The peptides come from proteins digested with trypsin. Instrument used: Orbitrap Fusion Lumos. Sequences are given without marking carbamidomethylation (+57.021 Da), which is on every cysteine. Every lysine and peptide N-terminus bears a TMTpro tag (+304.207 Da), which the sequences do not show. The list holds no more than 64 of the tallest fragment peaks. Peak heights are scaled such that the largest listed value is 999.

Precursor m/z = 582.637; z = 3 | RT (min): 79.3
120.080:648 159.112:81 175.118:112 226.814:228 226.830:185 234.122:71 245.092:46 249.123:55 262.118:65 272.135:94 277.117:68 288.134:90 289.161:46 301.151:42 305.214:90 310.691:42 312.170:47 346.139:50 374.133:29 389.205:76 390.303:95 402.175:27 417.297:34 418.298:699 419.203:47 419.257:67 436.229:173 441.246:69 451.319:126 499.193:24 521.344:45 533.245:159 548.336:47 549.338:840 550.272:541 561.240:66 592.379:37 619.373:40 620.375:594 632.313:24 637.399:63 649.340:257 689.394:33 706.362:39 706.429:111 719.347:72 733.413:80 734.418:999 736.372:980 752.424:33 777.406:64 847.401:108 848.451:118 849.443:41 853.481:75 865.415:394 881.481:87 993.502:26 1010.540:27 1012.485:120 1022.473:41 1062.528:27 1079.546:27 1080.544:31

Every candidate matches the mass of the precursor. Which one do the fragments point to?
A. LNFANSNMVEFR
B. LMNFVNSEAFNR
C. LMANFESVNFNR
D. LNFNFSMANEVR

(C)

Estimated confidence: 99%
What each peak is:
  120.08 imm(F)
  175.12 y(1)
  234.12 int NF-CO
  249.12 int FE-CO
  262.12 int NF
  272.14 y(2)-NH3
  277.12 int FE
  289.16 y(2)
  301.15 int SVN
  305.21 tag ion
  390.30 a(1)
  418.30 b(1)
  419.20 y(3)-NH3
  436.23 y(3)
  521.34 a(2)
  533.25 y(4)-NH3
  549.34 b(2)
  550.27 y(4)
  592.38 a(3)
  620.38 b(3)
  632.31 y(5)-NH3
  649.34 y(5)
  719.35 y(6)-NH3
  734.42 b(4)
  736.37 y(6)
  847.40 y(7)-H2O
  865.42 y(7)
  881.48 b(5)
  993.50 b(6)-NH3
  1012.49 y(8)
  1079.55 b(7)-H2O
  1080.54 b(7)-H2O 13C